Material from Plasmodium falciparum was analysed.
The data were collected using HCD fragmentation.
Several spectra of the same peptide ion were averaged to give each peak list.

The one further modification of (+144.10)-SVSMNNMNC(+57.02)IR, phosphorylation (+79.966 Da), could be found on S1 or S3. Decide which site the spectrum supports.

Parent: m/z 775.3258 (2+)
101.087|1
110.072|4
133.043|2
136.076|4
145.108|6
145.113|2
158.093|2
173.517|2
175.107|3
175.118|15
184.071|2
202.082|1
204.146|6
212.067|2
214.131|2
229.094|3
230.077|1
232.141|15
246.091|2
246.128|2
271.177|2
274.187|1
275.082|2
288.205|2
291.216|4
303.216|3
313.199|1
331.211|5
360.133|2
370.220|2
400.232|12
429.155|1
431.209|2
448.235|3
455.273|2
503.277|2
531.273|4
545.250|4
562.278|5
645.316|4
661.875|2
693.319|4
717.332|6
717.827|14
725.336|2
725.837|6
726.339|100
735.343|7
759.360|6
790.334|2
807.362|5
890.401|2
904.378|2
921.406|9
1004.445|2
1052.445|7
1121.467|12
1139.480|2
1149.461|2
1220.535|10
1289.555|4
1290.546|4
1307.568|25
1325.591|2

The answer is S3, corresponding to (+144.10)-SVS(+79.97)MNNMNC(+57.02)IR. S3 accounts for b1 at 232.141 and b2 at 331.211, which S1 cannot do.

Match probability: 99%
Matched peaks: 726.34 prec-H3PO4^2, 232.14 b1, 175.12 y1, 400.23 b3-H3PO4, 1121.47 y9-H3PO4, 1220.54 y10-H3PO4, 921.41 y7, 1052.45 y8, 145.11 whole tag, 204.15 a1, 759.36 b6-H3PO4, 807.36 y6, 331.21 b2, 562.28 y4, 693.32 y5, 645.32 b5-H3PO4, 545.25 y4-NH3, 531.27 b4-H3PO4, 303.22 a2, 229.09 int NN, 448.24 y3, 288.21 y2, 133.04 imm C(cam), 904.38 y7-NH3, 431.21 y3-NH3, 1004.45 b8-H3PO4, 275.08 int NC(+57.02), 890.40 b7-H3PO4, 158.09 y1-NH3, 271.18 y2-NH3, 360.13 int MNN, 246.09 int MN, 790.33 y6-NH3, 313.20 b2-H2O